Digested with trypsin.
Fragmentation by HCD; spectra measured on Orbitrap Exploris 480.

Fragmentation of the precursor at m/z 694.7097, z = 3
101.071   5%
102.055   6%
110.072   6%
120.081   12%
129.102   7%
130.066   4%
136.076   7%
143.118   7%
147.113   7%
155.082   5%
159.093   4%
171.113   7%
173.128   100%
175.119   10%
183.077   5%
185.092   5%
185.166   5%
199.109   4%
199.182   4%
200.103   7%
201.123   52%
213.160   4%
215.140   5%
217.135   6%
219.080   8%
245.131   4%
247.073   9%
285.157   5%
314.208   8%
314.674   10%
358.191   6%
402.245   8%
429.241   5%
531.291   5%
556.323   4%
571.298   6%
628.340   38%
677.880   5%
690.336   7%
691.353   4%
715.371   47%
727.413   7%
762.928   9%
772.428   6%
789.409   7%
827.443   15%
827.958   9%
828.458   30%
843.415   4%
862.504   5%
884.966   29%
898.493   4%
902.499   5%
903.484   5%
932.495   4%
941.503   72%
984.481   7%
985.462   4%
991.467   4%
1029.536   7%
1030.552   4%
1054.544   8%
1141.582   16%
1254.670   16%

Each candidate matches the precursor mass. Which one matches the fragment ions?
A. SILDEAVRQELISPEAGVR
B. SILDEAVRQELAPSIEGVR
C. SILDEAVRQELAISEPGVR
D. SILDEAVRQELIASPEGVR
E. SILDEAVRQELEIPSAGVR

A.

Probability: 99%
Ions assigned: 101.071 (immonium Q); 102.055 (immonium E); 143.118 (internal-AV-CO); 171.113 (internal-AV); 173.128 (a(2)); 175.119 (y(1)); 185.092 (internal-SP); 201.123 (b(2)); 314.208 (b(3)); 314.674 (y(6) 2+); 358.191 (y(7) 2+); 402.245 (y(4)); 429.241 (b(4)); 531.291 (y(5)); 571.298 (b(10) 2+); 628.340 (y(6)); 677.880 (y(12) 2+); 715.371 (y(7)); 727.413 (y(13) 2+); 762.928 (y(14) 2+); 827.443 (y(15) 2+); 828.458 (y(8)); 884.966 (y(16) 2+); 932.495 (y(17)-H2O 2+); 941.503 (y(17) 2+); 1141.582 (b(10)); 1254.670 (b(11))